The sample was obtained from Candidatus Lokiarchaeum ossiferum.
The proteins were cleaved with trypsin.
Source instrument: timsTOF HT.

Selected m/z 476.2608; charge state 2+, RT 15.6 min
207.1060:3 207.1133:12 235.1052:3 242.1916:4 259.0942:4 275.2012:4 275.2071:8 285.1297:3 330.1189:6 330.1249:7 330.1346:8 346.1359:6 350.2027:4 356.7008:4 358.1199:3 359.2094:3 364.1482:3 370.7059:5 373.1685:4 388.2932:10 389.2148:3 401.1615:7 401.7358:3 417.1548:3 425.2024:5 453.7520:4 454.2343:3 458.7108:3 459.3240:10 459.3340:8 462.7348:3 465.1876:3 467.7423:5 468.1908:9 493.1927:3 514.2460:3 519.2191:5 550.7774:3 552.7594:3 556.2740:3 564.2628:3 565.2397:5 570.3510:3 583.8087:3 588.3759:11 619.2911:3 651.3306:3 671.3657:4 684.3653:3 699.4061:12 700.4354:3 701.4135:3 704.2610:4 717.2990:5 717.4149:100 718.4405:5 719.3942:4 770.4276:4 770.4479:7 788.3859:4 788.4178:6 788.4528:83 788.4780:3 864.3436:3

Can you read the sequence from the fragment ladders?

The precursor appears at m/z 476.2608 with charge 2+; its neutral mass is 950.507 Da.

y series, C-terminal end first, starting from the mass of water plus a proton (19.018):
y2 275.2071: +256.1893 = possibly K + K
y3 388.2932: +113.0861 = L/I
y4 459.3240: +71.0308 = A
y5 588.3759: +129.0519 = E
y6 717.4149: +129.0390 = E
y7 788.4528: +71.0379 = A
The gap from the last y ion to the whole peptide (MH+) is 163.06, which corresponds to Y

b ladder, starting at 1.007 for a proton, read from the N-terminus:
b2 235.1052: +234.0979 = maybe A + Y, or F + S, or H + P; order not shown
b3 364.1482: +129.0430 = E
b4 493.1927: +129.0445 = E

Together the steps give YAEEAL(256.1893 Da), with each open stretch written as its mass. Mass does not tell L from I, so L stands for either.

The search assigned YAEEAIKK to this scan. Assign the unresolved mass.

KK weighs 256.190, for the gap of 256.1893.
The whole peptide comes to 950.507 Da, against 950.507 measured.

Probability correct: 99%
Assigned peaks:
a2	207.1133
b2	235.1052
int EE	259.0942
y2	275.2071
b3-H2O	346.1359
y6-H2O²⁺	350.2027
y6²⁺	359.2094
b3	364.1482
y3	388.2932
y4	459.3240
precursor-NH3²⁺	467.7423
b4	493.1927
y5-H2O	570.3510
y5	588.3759
y6-H2O	699.4061
y6	717.4149
y7-H2O	770.4479
b7-NH3	788.3859
y7	788.4528